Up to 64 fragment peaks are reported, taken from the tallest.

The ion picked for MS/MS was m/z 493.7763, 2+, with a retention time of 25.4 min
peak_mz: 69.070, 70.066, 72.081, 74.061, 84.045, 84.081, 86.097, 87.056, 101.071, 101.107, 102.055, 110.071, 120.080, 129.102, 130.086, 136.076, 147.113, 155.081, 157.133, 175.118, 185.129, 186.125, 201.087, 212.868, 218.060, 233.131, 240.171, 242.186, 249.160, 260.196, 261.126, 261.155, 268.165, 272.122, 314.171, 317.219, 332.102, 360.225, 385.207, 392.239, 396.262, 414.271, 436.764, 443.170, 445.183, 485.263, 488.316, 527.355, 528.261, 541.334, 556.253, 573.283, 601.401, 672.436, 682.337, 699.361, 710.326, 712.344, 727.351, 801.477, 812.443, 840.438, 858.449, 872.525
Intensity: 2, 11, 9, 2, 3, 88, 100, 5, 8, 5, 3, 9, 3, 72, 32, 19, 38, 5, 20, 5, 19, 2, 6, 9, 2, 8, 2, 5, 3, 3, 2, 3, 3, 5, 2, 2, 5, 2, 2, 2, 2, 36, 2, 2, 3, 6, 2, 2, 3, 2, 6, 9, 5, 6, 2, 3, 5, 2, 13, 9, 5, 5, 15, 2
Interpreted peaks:
y1 +K: 147.113
y2 +I: 260.196
y3 +G: 317.219
y4 +P: 414.271
y5 +L: 527.355
y8 +GC[+57.0215]N: 858.449
b2 +KG: 186.125
b5 +C[+57.0215]NL: 573.283
b7 +PG: 727.351
b8 +I: 840.438
y1-H2O: 129.102
y1-NH3: 130.086
y2-H2O: 242.186
y4-H2O: 396.262
b4-NH3: 443.170
b5-NH3: 556.253
b7-NH3: 710.326
a1: 101.107
a7: 699.361
a8: 812.443
precursor-NH3++: 485.263
internal PG: 155.081
internal GC[+57.0215]: 218.060
internal LPG: 268.165
internal GC[+57.0215]N: 332.102
internal GC[+57.0215]NL: 445.183
imm. P: 70.066
imm. K-NH3: 84.081
imm. L/I: 86.097
imm. N: 87.056
Peptide: KGC[+57.0215]NLPGIK (very high)
Modified residues: carbamidomethylation on C3
Formula: C42H75N13O12S
Calculated mass: 985.5379 Da
Error: +0.2 ppm
Intensity explained: 73%
Cleavages seen: 7 of 8
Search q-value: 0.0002
Species: Dreissena polymorpha

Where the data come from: The sample was prepared from Dreissena polymorpha. Proteolytic enzyme: trypsin. Which instrument? Q Exactive.